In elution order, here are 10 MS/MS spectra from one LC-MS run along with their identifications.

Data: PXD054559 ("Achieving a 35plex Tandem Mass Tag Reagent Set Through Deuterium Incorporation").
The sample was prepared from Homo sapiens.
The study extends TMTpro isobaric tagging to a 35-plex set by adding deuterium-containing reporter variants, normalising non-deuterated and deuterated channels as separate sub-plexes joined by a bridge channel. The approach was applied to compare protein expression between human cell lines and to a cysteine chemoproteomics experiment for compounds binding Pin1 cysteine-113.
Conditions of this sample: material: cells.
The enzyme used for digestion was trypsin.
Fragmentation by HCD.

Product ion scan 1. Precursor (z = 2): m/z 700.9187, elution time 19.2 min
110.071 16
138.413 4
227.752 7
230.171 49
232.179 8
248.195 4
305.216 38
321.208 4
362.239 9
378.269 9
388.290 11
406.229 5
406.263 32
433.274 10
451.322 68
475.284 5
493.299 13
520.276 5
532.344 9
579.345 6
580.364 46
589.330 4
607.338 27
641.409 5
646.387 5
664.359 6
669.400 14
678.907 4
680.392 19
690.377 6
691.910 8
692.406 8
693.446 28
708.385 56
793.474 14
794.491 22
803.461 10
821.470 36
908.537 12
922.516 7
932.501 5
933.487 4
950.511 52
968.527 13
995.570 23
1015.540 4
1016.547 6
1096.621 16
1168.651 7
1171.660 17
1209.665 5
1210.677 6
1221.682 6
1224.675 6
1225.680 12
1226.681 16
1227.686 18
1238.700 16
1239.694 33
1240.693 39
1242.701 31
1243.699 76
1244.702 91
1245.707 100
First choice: (+304.21)-TSNTLEK(+304.21) (prob. 0.99)
Calculated mass: 1399.8168 Da
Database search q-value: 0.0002
From protein: Stromal membrane-associated protein 2 (SMAP2, Q8WU79)
Taxon: Homo sapiens
Order not fixed by the main ion series: none
Marked peaks:
110.071 16 n/a
138.413 4 n/a
227.752 7 n/a
230.171 49 n/a
232.179 8 n/a
248.195 4 n/a
305.216 38 intact tag
321.208 4 n/a
362.239 9 n/a
378.269 9 a1
388.290 11 n/a
406.229 5 n/a
406.263 32 b1
433.274 10 n/a
451.322 68 y1
475.284 5 b2-18
493.299 13 b2
520.276 5 n/a
532.344 9 n/a
579.345 6 a3
580.364 46 y2
589.330 4 b3-18
607.338 27 b3
641.409 5 n/a
646.387 5 n/a
664.359 6 n/a
669.400 14 n/a
678.907 4 n/a
680.392 19 a4
690.377 6 b4-18
691.910 8 p-18^2+
692.406 8 p-17^2+
693.446 28 y3
708.385 56 b4
793.474 14 a5
794.491 22 y4
803.461 10 b5-18
821.470 36 b5
908.537 12 y5
922.516 7 a6
932.501 5 b6-18
933.487 4 b6-17
950.511 52 b6
968.527 13 n/a
995.570 23 y6
1015.540 4 n/a
1016.547 6 n/a
1096.621 16 n/a
1168.651 7 n/a
1171.660 17 n/a
1209.665 5 n/a
1210.677 6 n/a
1221.682 6 n/a
1224.675 6 n/a
1225.680 12 n/a
1226.681 16 n/a
1227.686 18 n/a
1238.700 16 n/a
1239.694 33 n/a
1240.693 39 n/a
1242.701 31 n/a
1243.699 76 n/a
1244.702 91 n/a
1245.707 100 n/a

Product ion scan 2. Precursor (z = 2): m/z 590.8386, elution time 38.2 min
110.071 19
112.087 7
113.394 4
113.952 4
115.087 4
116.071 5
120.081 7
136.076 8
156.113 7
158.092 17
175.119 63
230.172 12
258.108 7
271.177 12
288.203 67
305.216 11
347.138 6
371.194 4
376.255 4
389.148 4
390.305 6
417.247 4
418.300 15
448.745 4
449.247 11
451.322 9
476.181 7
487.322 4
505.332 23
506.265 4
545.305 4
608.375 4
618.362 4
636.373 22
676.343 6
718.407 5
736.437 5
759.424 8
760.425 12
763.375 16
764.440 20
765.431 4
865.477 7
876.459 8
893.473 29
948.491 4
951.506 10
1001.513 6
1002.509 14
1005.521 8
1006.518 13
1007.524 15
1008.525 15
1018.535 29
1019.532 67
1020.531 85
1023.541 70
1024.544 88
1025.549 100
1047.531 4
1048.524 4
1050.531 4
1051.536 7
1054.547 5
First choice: (+304.21)-LSMQELR (prob. 0.99)
Calculated mass: 1179.6606 Da
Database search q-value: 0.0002
From protein: Kinetochore protein NDC80 homolog (NDC80, O14777)
Taxon: Homo sapiens
Order not fixed by the main ion series: none
Marked peaks:
110.071 19 n/a
112.087 7 immonium R-17
113.394 4 n/a
113.952 4 n/a
115.087 4 n/a
116.071 5 n/a
120.081 7 n/a
136.076 8 n/a
156.113 7 n/a
158.092 17 y1-17
175.119 63 y1
230.172 12 n/a
258.108 7 n/a
271.177 12 y2-17
288.203 67 y2
305.216 11 intact tag
347.138 6 int. SMQ
371.194 4 int. QEL
376.255 4 n/a
389.148 4 int. MQE
390.305 6 a1
417.247 4 y3
418.300 15 b1
448.745 4 n/a
449.247 11 n/a
451.322 9 n/a
476.181 7 int. SMQE
487.322 4 b2-18
505.332 23 b2
506.265 4 n/a
545.305 4 y4
608.375 4 a3
618.362 4 b3-18
636.373 22 b3
676.343 6 y5
718.407 5 n/a
736.437 5 a4
759.424 8 n/a
760.425 12 n/a
763.375 16 y6
764.440 20 b4
765.431 4 n/a
865.477 7 a5
876.459 8 b5-17
893.473 29 b5
948.491 4 n/a
951.506 10 n/a
1001.513 6 n/a
1002.509 14 n/a
1005.521 8 n/a
1006.518 13 n/a
1007.524 15 n/a
1008.525 15 n/a
1018.535 29 n/a
1019.532 67 n/a
1020.531 85 n/a
1023.541 70 n/a
1024.544 88 n/a
1025.549 100 n/a
1047.531 4 n/a
1048.524 4 n/a
1050.531 4 n/a
1051.536 7 n/a
1054.547 5 n/a

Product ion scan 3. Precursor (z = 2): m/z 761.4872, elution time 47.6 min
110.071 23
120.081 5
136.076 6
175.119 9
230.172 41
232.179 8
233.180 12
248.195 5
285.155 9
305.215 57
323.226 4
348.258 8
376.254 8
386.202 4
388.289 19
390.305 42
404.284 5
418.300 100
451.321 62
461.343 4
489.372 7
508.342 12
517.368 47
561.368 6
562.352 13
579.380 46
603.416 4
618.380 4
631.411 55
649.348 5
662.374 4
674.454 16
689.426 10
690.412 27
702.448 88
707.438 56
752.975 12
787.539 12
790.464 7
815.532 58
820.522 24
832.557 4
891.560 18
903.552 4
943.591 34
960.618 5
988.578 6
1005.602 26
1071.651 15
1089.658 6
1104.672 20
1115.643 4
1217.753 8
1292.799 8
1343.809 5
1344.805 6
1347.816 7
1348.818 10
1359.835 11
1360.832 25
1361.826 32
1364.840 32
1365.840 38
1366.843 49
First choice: (+304.21)-LVNAIQQK(+304.21) (prob. 0.99)
Calculated mass: 1520.9536 Da
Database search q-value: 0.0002
From protein: Apoptotic protease-activating factor 1 (APAF1, O14727)
Taxon: Homo sapiens
Order not fixed by the main ion series: none
Marked peaks:
110.071 23 n/a
120.081 5 n/a
136.076 6 n/a
175.119 9 n/a
230.172 41 n/a
232.179 8 n/a
233.180 12 n/a
248.195 5 n/a
285.155 9 int. VNA
305.215 57 intact tag
323.226 4 n/a
348.258 8 n/a
376.254 8 n/a
386.202 4 n/a
388.289 19 n/a
390.305 42 a1
404.284 5 n/a
418.300 100 b1
451.321 62 y1
461.343 4 n/a
489.372 7 a2
508.342 12 n/a
517.368 47 b2
561.368 6 y2-18
562.352 13 y2-17
579.380 46 y2
603.416 4 a3
618.380 4 n/a
631.411 55 b3
649.348 5 n/a
662.374 4 n/a
674.454 16 a4
689.426 10 y3-18
690.412 27 y3-17
702.448 88 b4
707.438 56 y3
752.975 12 p-17^2+
787.539 12 a5
790.464 7 n/a
815.532 58 b5
820.522 24 y4
832.557 4 n/a
891.560 18 y5
903.552 4 n/a
943.591 34 b6
960.618 5 n/a
988.578 6 y6-17
1005.602 26 y6
1071.651 15 b7
1089.658 6 n/a
1104.672 20 y7
1115.643 4 n/a
1217.753 8 n/a
1292.799 8 n/a
1343.809 5 n/a
1344.805 6 n/a
1347.816 7 n/a
1348.818 10 n/a
1359.835 11 n/a
1360.832 25 n/a
1361.826 32 n/a
1364.840 32 n/a
1365.840 38 n/a
1366.843 49 n/a

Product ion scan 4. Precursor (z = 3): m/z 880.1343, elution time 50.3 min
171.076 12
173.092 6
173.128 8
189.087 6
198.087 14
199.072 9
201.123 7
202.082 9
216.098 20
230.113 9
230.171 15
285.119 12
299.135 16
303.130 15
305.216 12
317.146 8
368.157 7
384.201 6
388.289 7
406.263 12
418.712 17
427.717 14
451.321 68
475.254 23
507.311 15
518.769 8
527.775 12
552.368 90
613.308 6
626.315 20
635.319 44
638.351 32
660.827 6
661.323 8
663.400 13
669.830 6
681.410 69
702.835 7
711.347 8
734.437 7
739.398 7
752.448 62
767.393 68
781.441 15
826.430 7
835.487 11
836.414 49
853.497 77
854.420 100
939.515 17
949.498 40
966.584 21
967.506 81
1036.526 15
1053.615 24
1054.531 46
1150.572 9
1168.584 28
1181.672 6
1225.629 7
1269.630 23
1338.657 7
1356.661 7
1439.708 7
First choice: (+304.21)-TTMESISNTSTQSLTAETK(+304.21) (prob. 0.99)
Calculated mass: 2637.3664 Da
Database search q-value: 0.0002
From protein: TATA element modulatory factor (TMF1, P82094)
Taxon: Homo sapiens
Order not fixed by the main ion series: none
Marked peaks:
171.076 12 int. TS-18
173.092 6 int. TA
173.128 8 int. SI-28
189.087 6 int. TS
198.087 14 int. NT-18
199.072 9 n/a
201.123 7 int. SI
202.082 9 int. SN
216.098 20 int. NT
230.113 9 int. TQ
230.171 15 n/a
285.119 12 int. SNT-18
299.135 16 int. STQ-18
303.130 15 int. SNT
305.216 12 intact tag
317.146 8 int. STQ
368.157 7 n/a
384.201 6 n/a
388.289 7 n/a
406.263 12 b1
418.712 17 n/a
427.717 14 n/a
451.321 68 y1
475.254 23 n/a
507.311 15 b2
518.769 8 n/a
527.775 12 n/a
552.368 90 y2
613.308 6 n/a
626.315 20 n/a
635.319 44 n/a
638.351 32 b3
660.827 6 n/a
661.323 8 n/a
663.400 13 y3-18
669.830 6 n/a
681.410 69 y3
702.835 7 n/a
711.347 8 n/a
734.437 7 y4-18
739.398 7 a4
752.448 62 y4
767.393 68 b4
781.441 15 n/a
826.430 7 a5
835.487 11 y5-18
836.414 49 b5-18
853.497 77 y5
854.420 100 b5
939.515 17 a6
949.498 40 b6-18
966.584 21 y6
967.506 81 b6
1036.526 15 b7-18
1053.615 24 y7
1054.531 46 b7
1150.572 9 b8-18
1168.584 28 b8
1181.672 6 y8
1225.629 7 n/a
1269.630 23 b9
1338.657 7 b10-18
1356.661 7 b10
1439.708 7 b11-18

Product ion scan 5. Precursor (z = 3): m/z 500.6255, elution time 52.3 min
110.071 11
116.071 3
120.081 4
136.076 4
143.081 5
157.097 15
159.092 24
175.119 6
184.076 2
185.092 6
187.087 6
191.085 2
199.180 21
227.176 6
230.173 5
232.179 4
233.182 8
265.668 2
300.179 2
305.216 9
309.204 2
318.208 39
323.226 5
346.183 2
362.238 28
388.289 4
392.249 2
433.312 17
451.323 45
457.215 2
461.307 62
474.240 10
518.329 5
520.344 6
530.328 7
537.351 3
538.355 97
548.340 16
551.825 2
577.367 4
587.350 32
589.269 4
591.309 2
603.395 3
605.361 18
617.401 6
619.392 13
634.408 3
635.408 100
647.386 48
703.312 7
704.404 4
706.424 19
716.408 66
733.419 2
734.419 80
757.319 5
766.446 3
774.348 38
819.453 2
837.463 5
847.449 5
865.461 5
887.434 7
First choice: (+304.21)-GVWSMPSK(+304.21) (prob. 0.99)
Calculated mass: 1498.8463 Da
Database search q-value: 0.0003
From protein: Palmitoyl-protein thioesterase ABHD10, mitochondrial (ABHD10, Q9NUJ1)
Taxon: Homo sapiens
Order not fixed by the main ion series: none
Marked peaks:
110.071 11 n/a
116.071 3 n/a
120.081 4 n/a
136.076 4 n/a
143.081 5 n/a
157.097 15 int. PS-28
159.092 24 immonium W
175.119 6 n/a
184.076 2 n/a
185.092 6 int. PS
187.087 6 n/a
191.085 2 n/a
199.180 21 n/a
227.176 6 n/a
230.173 5 n/a
232.179 4 n/a
233.182 8 n/a
265.668 2 n/a
300.179 2 n/a
305.216 9 intact tag
309.204 2 y3-18^2+
318.208 39 y3^2+
323.226 5 n/a
346.183 2 n/a
362.238 28 b1
388.289 4 n/a
392.249 2 n/a
433.312 17 a2
451.323 45 y1
457.215 2 n/a
461.307 62 b2
474.240 10 n/a
518.329 5 n/a
520.344 6 y2-18
530.328 7 n/a
537.351 3 n/a
538.355 97 y2
548.340 16 n/a
551.825 2 n/a
577.367 4 n/a
587.350 32 n/a
589.269 4 n/a
591.309 2 n/a
603.395 3 n/a
605.361 18 n/a
617.401 6 y3-18
619.392 13 a3
634.408 3 n/a
635.408 100 y3
647.386 48 b3
703.312 7 n/a
704.404 4 n/a
706.424 19 a4
716.408 66 b4-18
733.419 2 n/a
734.419 80 b4
757.319 5 n/a
766.446 3 y4
774.348 38 n/a
819.453 2 n/a
837.463 5 a5
847.449 5 b5-18
865.461 5 b5
887.434 7 n/a

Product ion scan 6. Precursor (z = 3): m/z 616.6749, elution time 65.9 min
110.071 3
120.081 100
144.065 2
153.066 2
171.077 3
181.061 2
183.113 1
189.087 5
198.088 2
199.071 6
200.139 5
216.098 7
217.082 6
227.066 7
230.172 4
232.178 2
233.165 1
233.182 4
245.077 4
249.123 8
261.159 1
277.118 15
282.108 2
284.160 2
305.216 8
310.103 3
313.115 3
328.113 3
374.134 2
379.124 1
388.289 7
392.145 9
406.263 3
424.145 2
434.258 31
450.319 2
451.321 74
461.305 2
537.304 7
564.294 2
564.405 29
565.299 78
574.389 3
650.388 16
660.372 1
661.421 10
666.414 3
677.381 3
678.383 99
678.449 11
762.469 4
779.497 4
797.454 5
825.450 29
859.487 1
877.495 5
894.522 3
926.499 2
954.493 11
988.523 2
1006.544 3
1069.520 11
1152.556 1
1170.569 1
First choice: (+304.21)-EMIFEDTNLK(+304.21) (prob. 0.99)
Calculated mass: 1846.9996 Da
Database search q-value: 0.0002
From protein: Tyrosine-protein phosphatase non-receptor type 1 (PTPN1, P18031)
Taxon: Homo sapiens
Order not fixed by the main ion series: none
Marked peaks:
110.071 3 n/a
120.081 100 immonium F
144.065 2 n/a
153.066 2 n/a
171.077 3 n/a
181.061 2 n/a
183.113 1 n/a
189.087 5 int. DT-28
198.088 2 int. TN-18
199.071 6 int. DT-18
200.139 5 n/a
216.098 7 int. TN
217.082 6 int. DT
227.066 7 int. ED-18
230.172 4 n/a
232.178 2 n/a
233.165 1 int. IF-28
233.182 4 n/a
245.077 4 int. ED
249.123 8 int. FE-28
261.159 1 int. IF
277.118 15 int. FE
282.108 2 n/a
284.160 2 n/a
305.216 8 intact tag
310.103 3 n/a
313.115 3 n/a
328.113 3 n/a
374.134 2 int. FED-18
379.124 1 n/a
388.289 7 n/a
392.145 9 int. FED
406.263 3 a1
424.145 2 n/a
434.258 31 b1
450.319 2 n/a
451.321 74 y1
461.305 2 n/a
537.304 7 a2
564.294 2 n/a
564.405 29 y2
565.299 78 b2
574.389 3 n/a
650.388 16 a3
660.372 1 b3-18
661.421 10 y3-17
666.414 3 n/a
677.381 3 n/a
678.383 99 b3
678.449 11 y3
762.469 4 y4-17
779.497 4 y4
797.454 5 a4
825.450 29 b4
859.487 1 n/a
877.495 5 y5-17
894.522 3 y5
926.499 2 a5
954.493 11 b5
988.523 2 n/a
1006.544 3 y6-17
1069.520 11 b6
1152.556 1 b7-18
1170.569 1 b7

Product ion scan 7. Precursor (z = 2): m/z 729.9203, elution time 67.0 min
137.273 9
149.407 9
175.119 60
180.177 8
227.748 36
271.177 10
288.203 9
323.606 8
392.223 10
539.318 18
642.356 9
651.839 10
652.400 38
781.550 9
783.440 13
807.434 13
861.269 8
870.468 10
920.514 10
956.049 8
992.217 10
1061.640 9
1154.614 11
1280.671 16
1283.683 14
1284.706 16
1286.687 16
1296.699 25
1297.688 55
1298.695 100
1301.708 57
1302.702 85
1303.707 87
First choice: (+304.21)-SFIMSSTLIR (prob. 0.99)
Calculated mass: 1457.8237 Da
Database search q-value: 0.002
From protein: Zinc finger protein 629 (ZNF629, Q9UEG4)
Taxon: Homo sapiens
Order not fixed by the main ion series: S1-F2, S6-L8
Marked peaks:
137.273 9 n/a
149.407 9 n/a
175.119 60 y1
180.177 8 n/a
227.748 36 n/a
271.177 10 y2-17
288.203 9 y2
323.606 8 n/a
392.223 10 n/a
539.318 18 b2
642.356 9 n/a
651.839 10 n/a
652.400 38 b3
781.550 9 n/a
783.440 13 b4
807.434 13 y7
861.269 8 n/a
870.468 10 b5
920.514 10 y8
956.049 8 n/a
992.217 10 n/a
1061.640 9 n/a
1154.614 11 n/a
1280.671 16 n/a
1283.683 14 n/a
1284.706 16 b9
1286.687 16 n/a
1296.699 25 n/a
1297.688 55 n/a
1298.695 100 n/a
1301.708 57 n/a
1302.702 85 n/a
1303.707 87 n/a

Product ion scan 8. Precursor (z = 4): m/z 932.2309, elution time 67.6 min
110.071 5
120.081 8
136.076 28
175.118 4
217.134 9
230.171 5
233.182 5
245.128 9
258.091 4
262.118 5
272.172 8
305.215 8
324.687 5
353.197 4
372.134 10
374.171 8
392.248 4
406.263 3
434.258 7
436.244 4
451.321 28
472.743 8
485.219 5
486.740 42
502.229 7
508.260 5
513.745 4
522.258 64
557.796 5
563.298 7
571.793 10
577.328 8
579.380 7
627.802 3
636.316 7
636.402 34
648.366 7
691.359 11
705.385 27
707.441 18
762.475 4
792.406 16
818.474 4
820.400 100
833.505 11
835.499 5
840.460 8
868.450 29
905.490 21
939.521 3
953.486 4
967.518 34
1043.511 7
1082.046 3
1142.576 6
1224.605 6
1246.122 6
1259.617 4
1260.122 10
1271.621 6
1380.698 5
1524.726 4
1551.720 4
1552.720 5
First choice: (+304.21)-SGQAGYVPC(+57.02)NILGEARPEDAGAPFEQAGQK(+304.21) (prob. 0.90)
Calculated mass: 3724.8765 Da
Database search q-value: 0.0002
From protein: Epidermal growth factor receptor kinase substrate 8-like protein 2 (EPS8L2, Q9H6S3)
Taxon: Homo sapiens
Order not fixed by the main ion series: G2-Q3, P8-C9, N10-A22, P23-E25
Marked peaks:
110.071 5 n/a
120.081 8 immonium F
136.076 28 immonium Y
175.118 4 n/a
217.134 9 n/a
230.171 5 n/a
233.182 5 n/a
245.128 9 n/a
258.091 4 n/a
262.118 5 n/a
272.172 8 n/a
305.215 8 intact tag
324.687 5 n/a
353.197 4 n/a
372.134 10 int. PC(+57.02)N
374.171 8 int. PFE
392.248 4 b1
406.263 3 n/a
434.258 7 n/a
436.244 4 n/a
451.321 28 y1
472.743 8 n/a
485.219 5 int. PC(+57.02)NI
486.740 42 n/a
502.229 7 int. PFEQ
508.260 5 n/a
513.745 4 n/a
522.258 64 n/a
557.796 5 n/a
563.298 7 n/a
571.793 10 n/a
577.328 8 b3
579.380 7 y2
627.802 3 n/a
636.316 7 n/a
636.402 34 y3
648.366 7 b4
691.359 11 n/a
705.385 27 b5
707.441 18 y4
762.475 4 n/a
792.406 16 n/a
818.474 4 y5-17
820.400 100 n/a
833.505 11 n/a
835.499 5 y5
840.460 8 a6
868.450 29 b6
905.490 21 n/a
939.521 3 a7
953.486 4 y24^3+
967.518 34 b7
1043.511 7 n/a
1082.046 3 n/a
1142.576 6 n/a
1224.605 6 b9
1246.122 6 n/a
1259.617 4 b22^2+
1260.122 10 b22^2+ 13C
1271.621 6 n/a
1380.698 5 n/a
1524.726 4 n/a
1551.720 4 n/a
1552.720 5 n/a

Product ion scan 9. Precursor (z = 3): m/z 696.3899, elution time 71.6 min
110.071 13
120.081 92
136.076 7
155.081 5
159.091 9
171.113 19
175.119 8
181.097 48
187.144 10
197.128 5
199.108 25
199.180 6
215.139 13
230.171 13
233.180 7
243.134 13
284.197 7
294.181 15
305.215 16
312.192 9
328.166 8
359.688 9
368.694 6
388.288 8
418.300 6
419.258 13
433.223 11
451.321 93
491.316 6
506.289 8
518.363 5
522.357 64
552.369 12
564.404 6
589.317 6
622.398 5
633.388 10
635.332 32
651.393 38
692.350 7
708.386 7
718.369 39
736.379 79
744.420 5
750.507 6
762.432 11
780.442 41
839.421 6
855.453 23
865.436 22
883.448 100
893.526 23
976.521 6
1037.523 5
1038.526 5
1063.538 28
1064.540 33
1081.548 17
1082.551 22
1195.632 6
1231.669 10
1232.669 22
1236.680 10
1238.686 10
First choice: (+304.21)-NSETFPTILEEAK(+304.21) (prob. 0.99)
Calculated mass: 2086.1443 Da
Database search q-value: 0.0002
From protein: Protein diaphanous homolog 1 (DIAPH1, O60610)
Taxon: Homo sapiens
Order not fixed by the main ion series: P6-T7
Marked peaks:
110.071 13 n/a
120.081 92 immonium F
136.076 7 n/a
155.081 5 n/a
159.091 9 n/a
171.113 19 int. PT-28
175.119 8 n/a
181.097 48 int. PT-18
187.144 10 int. TI-28
197.128 5 int. TI-18
199.108 25 int. PT
199.180 6 n/a
215.139 13 int. TI
230.171 13 n/a
233.180 7 n/a
243.134 13 int. LE
284.197 7 n/a
294.181 15 int. PTI-18
305.215 16 intact tag
312.192 9 int. PTI
328.166 8 n/a
359.688 9 n/a
368.694 6 n/a
388.288 8 n/a
418.300 6 n/a
419.258 13 b1
433.223 11 n/a
451.321 93 y1
491.316 6 n/a
506.289 8 b2
518.363 5 n/a
522.357 64 y2
552.369 12 n/a
564.404 6 n/a
589.317 6 n/a
622.398 5 n/a
633.388 10 y3-18
635.332 32 b3
651.393 38 y3
692.350 7 n/a
708.386 7 a4
718.369 39 b4-18
736.379 79 b4
744.420 5 n/a
750.507 6 n/a
762.432 11 y4-18
780.442 41 y4
839.421 6 n/a
855.453 23 a5
865.436 22 b5-18
883.448 100 b5
893.526 23 y5
976.521 6 n/a
1037.523 5 n/a
1038.526 5 n/a
1063.538 28 b7-18
1064.540 33 b7-18 13C
1081.548 17 b7
1082.551 22 b7 13C
1195.632 6 n/a
1231.669 10 n/a
1232.669 22 n/a
1236.680 10 n/a
1238.686 10 n/a

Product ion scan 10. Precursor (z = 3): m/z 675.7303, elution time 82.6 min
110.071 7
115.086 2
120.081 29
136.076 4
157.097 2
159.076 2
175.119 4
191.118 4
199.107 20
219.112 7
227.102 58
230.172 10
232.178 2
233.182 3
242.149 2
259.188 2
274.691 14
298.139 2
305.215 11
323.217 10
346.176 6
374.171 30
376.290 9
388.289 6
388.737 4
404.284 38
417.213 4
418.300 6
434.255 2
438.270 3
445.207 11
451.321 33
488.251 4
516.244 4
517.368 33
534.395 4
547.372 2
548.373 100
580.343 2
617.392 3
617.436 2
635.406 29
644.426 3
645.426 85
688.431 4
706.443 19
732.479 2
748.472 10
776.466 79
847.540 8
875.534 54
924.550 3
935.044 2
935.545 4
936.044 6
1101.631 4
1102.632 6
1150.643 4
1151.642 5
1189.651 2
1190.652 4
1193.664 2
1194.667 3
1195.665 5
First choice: (+304.21)-VIQMVPEFAASPK(+304.21) (prob. 0.99)
Calculated mass: 2024.1626 Da
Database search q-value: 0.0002
From protein: Sorting nexin-29 (SNX29, Q8TEQ0)
Taxon: Homo sapiens
Order not fixed by the main ion series: P6-E7, F8-A9
Marked peaks:
110.071 7 n/a
115.086 2 n/a
120.081 29 immonium F
136.076 4 n/a
157.097 2 n/a
159.076 2 int. AS
175.119 4 n/a
191.118 4 int. FA-28
199.107 20 int. PE-28
219.112 7 int. FA
227.102 58 int. PE
230.172 10 n/a
232.178 2 n/a
233.182 3 n/a
242.149 2 int. IQ
259.188 2 n/a
274.691 14 y2^2+
298.139 2 n/a
305.215 11 intact tag
323.217 10 n/a
346.176 6 n/a
374.171 30 int. PEF
376.290 9 a1
388.289 6 n/a
388.737 4 n/a
404.284 38 b1
417.213 4 n/a
418.300 6 n/a
434.255 2 n/a
438.270 3 n/a
445.207 11 int. PEFA
451.321 33 y1
488.251 4 n/a
516.244 4 int. PEFAA
517.368 33 b2
534.395 4 n/a
547.372 2 n/a
548.373 100 y2
580.343 2 n/a
617.392 3 y3-18
617.436 2 a3
635.406 29 y3
644.426 3 n/a
645.426 85 b3
688.431 4 y4-18
706.443 19 y4
732.479 2 n/a
748.472 10 a4
776.466 79 b4
847.540 8 a5
875.534 54 b5
924.550 3 y6
935.044 2 n/a
935.545 4 n/a
936.044 6 n/a
1101.631 4 b7
1102.632 6 n/a
1150.643 4 y8
1151.642 5 y8 13C
1189.651 2 n/a
1190.652 4 n/a
1193.664 2 n/a
1194.667 3 n/a
1195.665 5 n/a